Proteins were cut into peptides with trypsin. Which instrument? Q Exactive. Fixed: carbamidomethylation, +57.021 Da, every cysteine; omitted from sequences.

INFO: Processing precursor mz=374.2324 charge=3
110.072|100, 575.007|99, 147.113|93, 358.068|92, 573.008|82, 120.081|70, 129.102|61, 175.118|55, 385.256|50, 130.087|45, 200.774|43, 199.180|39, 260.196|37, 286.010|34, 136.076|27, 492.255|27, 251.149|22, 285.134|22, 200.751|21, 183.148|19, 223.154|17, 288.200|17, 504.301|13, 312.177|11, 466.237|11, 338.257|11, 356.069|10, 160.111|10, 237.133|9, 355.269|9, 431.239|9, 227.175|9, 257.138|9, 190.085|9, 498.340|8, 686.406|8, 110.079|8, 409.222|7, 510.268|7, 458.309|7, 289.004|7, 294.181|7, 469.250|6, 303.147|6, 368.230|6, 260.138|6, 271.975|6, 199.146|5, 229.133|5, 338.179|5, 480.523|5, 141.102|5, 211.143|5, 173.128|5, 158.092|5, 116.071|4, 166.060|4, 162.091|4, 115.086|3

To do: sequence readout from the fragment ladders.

The neutral mass of the precursor (m/z 374.2324, 3+) is 1119.675 Da.

y fragments, read from the C-terminus, starting with one water and one proton (19.018):
y1 175.118: +156.100 = R
y2 288.200: +113.082 = L/I
y3 385.256: +97.056 = P
y4 498.340: +113.084 = L/I
MH+ - last y ion: 622.34 = residues not identified by this step

b ladder as read from the N-terminus, with a proton (1.007) as the base:
b2 251.149: +250.142 = tentatively H + L/I, order unknown
b3 338.179: +87.030 = S
b4 409.222: +71.043 = A
b5 510.268: +101.046 = T

Given the precursor mass, the b ion at 510.268 and the y ion at 498.340 break bonds that are 113.08 apart: L/I

That gives <gap 250.142>SATLLPLR; these steps do not settle the rest. L stands for leucine or isoleucine, which have the same mass.

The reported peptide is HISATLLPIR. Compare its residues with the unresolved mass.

250.142 Da is HI, whose residues add up to 250.143.
The whole peptide comes to 1119.676 Da, against 1119.675 measured.

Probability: 99%
Fragment annotation:
| m/z | ion |
|---|---|
| 110.072 | imm. H |
| 158.092 | y1-NH3 |
| 175.118 | y1 |
| 223.154 | a2 |
| 251.149 | b2 |
| 288.200 | y2 |
| 312.177 | b6++ |
| 338.179 | b3 |
| 368.230 | precursor-H2O+++ |
| 385.256 | y3 |
| 409.222 | b4 |
| 492.255 | b5-H2O |
| 498.340 | y4 |
| 510.268 | b5 |